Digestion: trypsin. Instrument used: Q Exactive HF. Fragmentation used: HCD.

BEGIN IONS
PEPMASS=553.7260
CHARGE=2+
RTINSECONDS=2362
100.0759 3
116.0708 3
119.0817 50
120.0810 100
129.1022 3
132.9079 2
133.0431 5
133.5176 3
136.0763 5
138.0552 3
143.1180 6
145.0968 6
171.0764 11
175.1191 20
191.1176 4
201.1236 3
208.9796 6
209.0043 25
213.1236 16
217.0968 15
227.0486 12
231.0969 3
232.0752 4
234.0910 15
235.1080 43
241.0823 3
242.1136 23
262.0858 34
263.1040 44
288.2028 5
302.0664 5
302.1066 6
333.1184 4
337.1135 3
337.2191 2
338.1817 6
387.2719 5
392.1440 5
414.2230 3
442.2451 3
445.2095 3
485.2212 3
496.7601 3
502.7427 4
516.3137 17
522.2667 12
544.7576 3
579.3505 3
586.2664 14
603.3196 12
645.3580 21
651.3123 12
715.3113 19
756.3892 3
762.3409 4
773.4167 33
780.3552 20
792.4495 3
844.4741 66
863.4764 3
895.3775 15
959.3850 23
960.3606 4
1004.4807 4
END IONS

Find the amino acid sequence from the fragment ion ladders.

Precursor neutral mass is 1105.437 Da (m/z 553.7260, charge state 2+).

y ladder from the C-terminus, baseline water + proton = 19.018:
y1 175.1191: +156.1013 = R
y2 338.1817: +163.0626 = Y
y3 485.2212: +147.0395 = M(+15.99)
y4 586.2664: +101.0452 = T
y5 715.3113: +129.0449 = E
y7 959.3850: +244.0737 = a gap that could be D + E, or M(+15.99) + P
From the end of the y ladder to the whole peptide (MH+): 147.06 = F

The b ladder begins at 1.007 (a proton) and is read from the N-terminus:
b2 263.1040: +262.0967 = a gap that could be D + F, or M + M
b3 392.1440: +129.0400 = E

The complement of y 959.3850 lies 115.04 from b 263.1040: D

Assigned peptide FDEETM(ox)YR, theoretical mass 1105.439 Da.

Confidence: 99%
Explained peaks: 175.1191 -> y1, 338.1817 -> y2, 485.2212 -> y3, 586.2664 -> y4, 715.3113 -> y5, 959.3850 -> y7, 263.1040 -> b2, 392.1440 -> b3, 522.2667 -> y4-64, 651.3123 -> y5-64, 780.3552 -> y6-64, 895.3775 -> y7-64, 235.1080 -> a2, 120.0810 -> imm(F), 136.0763 -> imm(Y)